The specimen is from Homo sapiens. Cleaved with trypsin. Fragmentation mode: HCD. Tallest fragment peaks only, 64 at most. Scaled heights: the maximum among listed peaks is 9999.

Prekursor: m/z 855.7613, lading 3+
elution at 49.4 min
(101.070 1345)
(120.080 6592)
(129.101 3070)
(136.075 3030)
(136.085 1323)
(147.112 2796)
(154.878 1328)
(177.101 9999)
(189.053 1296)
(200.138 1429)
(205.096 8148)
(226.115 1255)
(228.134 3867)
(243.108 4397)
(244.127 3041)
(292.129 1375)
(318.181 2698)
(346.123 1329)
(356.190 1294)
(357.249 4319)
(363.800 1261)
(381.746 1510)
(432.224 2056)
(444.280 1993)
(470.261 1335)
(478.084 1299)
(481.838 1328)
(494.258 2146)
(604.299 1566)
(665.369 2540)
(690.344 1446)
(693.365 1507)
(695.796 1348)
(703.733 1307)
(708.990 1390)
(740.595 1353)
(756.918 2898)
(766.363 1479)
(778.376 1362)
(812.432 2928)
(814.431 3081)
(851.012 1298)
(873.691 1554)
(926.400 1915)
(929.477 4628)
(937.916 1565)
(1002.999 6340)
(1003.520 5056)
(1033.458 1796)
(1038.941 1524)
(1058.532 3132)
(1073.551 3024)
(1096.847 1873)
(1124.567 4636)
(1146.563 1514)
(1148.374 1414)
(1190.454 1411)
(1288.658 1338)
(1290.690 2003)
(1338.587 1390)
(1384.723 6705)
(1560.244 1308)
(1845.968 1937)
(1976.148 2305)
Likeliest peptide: GFLNQ(deam)FTEDKPTLNFFYQQVK
Probability correct: 0.70
Could also be: GFLN(deam)QFTEDKPTLNFFYQQVK (0.15); GFLNQFTEDKPTLNFFYQQVK isolated at M+1 (0.10)
Protein match: Focal adhesion kinase 1 (PTK2, Q05397)
Observed mass: 2564.262 Da
Annotation (best match): 101.070 = imm(Q) | 120.080 = imm(F) | 129.101 = y1-H2O+ | 136.075 = imm(Y) | 147.112 = y1+ | 177.101 = a2+ | 200.138 = internal-LN-CO | 205.096 = b2+ | 228.134 = internal-LN | 292.129 = internal-YQ | 318.181 = b3+ | 346.123 = internal-TED | 432.224 = b4+ | 665.369 = y5+ | 756.918 = y12++ | 812.432 = y6+ | 814.431 = y13++ | 929.477 = y15++ | 1002.999 = y16++ | 1058.532 = y17-H2O++ | 1073.551 = y8+ | 1124.567 = y18++ | 1384.723 = y11+